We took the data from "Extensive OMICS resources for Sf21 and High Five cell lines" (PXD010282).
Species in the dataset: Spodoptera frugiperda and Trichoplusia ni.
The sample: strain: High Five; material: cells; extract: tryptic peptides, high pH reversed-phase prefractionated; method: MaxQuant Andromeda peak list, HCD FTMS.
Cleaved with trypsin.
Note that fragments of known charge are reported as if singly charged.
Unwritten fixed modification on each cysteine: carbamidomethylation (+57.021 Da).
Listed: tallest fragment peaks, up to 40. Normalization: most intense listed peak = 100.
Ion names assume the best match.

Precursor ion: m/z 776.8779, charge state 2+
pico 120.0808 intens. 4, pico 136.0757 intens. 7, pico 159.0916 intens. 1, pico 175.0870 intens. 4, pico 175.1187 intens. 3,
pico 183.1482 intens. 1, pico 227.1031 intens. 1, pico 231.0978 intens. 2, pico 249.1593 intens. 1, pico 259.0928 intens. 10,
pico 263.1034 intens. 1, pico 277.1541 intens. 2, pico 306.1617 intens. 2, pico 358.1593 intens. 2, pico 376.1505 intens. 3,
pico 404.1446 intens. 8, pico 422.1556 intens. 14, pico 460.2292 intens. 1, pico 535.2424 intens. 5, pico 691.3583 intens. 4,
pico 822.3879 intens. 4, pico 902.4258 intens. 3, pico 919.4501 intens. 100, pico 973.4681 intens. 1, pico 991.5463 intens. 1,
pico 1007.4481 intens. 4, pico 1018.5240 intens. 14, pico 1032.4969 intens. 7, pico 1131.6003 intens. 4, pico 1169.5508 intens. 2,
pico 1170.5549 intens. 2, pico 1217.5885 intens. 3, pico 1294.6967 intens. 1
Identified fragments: 175.1187 (y1); 691.3583 (y6); 822.3879 (y7); 919.4501 (y8); 460.2292 (y8++); 1018.5240 (y9); 1131.6003 (y10); 259.0928 (b2); 422.1556 (b3); 535.2424 (b4); 1032.4969 (b9); 902.4258 (y8-NH3); 404.1446 (b3-H2O); 231.0978 (a2); 249.1593 (YL-CO internal); 277.1541 (YL internal); 136.0757 (immonium Y)
Best hit: EEYLVPMGLMQSR
Confidence in the match: near certain
Modifications: none
Formula: C67H109N17O21S2
Theoretical neutral mass: 1551.7425 Da
Error: -0.8 ppm
Explained intensity: 84%
Bond coverage: 8 of 12
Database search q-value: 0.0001
Protein: Transcription initiation factor TFIID subunit 4 isoform X1 (LOC113504292, A0A7E5WNR5)
Location: 680-692
Residues the ladder does not order: G8-L9, M10-S12